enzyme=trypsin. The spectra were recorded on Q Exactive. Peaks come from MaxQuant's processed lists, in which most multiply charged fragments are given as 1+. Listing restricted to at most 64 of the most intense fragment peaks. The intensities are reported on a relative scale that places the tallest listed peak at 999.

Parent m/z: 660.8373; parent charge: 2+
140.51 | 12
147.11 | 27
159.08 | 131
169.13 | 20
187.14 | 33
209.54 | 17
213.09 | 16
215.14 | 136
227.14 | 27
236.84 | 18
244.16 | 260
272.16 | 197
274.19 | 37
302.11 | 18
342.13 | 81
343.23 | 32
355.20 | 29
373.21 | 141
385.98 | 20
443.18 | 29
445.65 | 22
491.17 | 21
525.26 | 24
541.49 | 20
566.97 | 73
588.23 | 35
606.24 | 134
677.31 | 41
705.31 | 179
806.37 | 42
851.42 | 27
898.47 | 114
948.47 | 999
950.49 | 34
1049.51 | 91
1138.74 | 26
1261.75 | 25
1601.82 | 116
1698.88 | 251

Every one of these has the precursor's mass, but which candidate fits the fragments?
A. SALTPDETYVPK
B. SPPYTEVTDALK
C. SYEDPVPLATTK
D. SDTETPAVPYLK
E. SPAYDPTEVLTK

Chosen: A (SALTPDETYVPK).

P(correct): 99%
Peaks accounted for:
m/z 147.11: y1
m/z 159.08: b2
m/z 187.14: internal-LT-CO
m/z 213.09: internal-PD
m/z 215.14: internal-LT
m/z 227.14: y2-NH3
m/z 244.16: y2
m/z 272.16: b3
m/z 342.13: internal-PDE
m/z 343.23: y3
m/z 355.20: b4-H2O
m/z 373.21: b4
m/z 443.18: internal-TPDE
m/z 525.26: y9²⁺
m/z 606.24: internal-PDETY
m/z 705.31: internal-PDETYV
m/z 851.42: y7
m/z 948.47: y8
m/z 1049.51: y9